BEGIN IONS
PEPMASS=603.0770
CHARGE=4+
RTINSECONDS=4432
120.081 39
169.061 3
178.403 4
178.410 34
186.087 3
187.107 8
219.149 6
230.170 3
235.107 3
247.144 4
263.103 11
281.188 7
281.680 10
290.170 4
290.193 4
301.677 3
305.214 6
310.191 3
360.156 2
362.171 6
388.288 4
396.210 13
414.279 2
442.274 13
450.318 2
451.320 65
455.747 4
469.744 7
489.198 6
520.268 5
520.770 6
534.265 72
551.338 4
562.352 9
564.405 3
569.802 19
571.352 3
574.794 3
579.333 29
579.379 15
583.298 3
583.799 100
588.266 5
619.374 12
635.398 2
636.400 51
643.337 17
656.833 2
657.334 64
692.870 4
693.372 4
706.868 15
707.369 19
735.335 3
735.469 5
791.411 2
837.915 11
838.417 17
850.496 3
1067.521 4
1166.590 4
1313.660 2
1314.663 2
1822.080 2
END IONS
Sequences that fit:
1) [TMTpro]-HHPDFEVFVFDVGQK[TMTpro] (0.99)
Modified residues: a TMTpro tag on the N-terminus and a TMTpro tag on K15
Precursor error: +0.6 ppm
Matched intensity: 82%
Cleavages seen: 13 of 14
Protein: Di-N-acetylchitobiase (CTBS, Q01459)
Location: 54-68
Organism: Homo sapiens
Order not fixed by the main ion series: P3-D4
Peak assignments:
120.081,imm. F
186.087,int(GQ)
219.149,int(VF-CO)
235.107,int(DF-CO)
247.144,int(VF)
263.103,int(DF)
281.680,y2-NH3^2
290.170,b2^2
290.193,y2^2
305.214,tag ion
310.191,y3-NH3^2
360.156,int(PDF)
362.171,int(VFD)
396.210,b4^2
414.279,a1
442.274,b1
451.320,y1
469.744,b5^2
489.198,int(PDFE)
534.265,b6^2
551.338,a2
562.352,y2-NH3
574.794,b7-H2O^2
579.333,b2
579.379,y2
583.799,b7^2
588.266,int(PDFEV)
619.374,y3-NH3
636.400,y3
657.334,b8^2
706.868,b9^2
707.369,b9^2 M+1
735.335,int(PDFEVF)
735.469,y4
791.411,b4
837.915,b11^2
838.417,b11^2 M+1
850.496,y5
1067.521,b6
1166.590,b7
1313.660,b8
1314.663,b8 M+1

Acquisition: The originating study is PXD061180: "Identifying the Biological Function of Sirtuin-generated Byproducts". Species sampled: Homo sapiens. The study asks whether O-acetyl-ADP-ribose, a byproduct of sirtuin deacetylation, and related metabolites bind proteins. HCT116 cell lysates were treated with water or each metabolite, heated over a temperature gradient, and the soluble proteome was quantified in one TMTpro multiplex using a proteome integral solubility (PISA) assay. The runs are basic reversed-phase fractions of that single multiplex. Recorded for this sample: strain: HCT116; material: cell lysate; extract: soluble fraction after 48-58 °C heat gradient; multiplexed treatments: water control, O-acetyl-ADP-ribose, ADP-ribose, nicotinamide, NAD, AMP (1 mM each). The protein sample was treated with trypsin for digestion. Note that the data were acquired on Orbitrap Fusion Lumos with HCD fragmentation.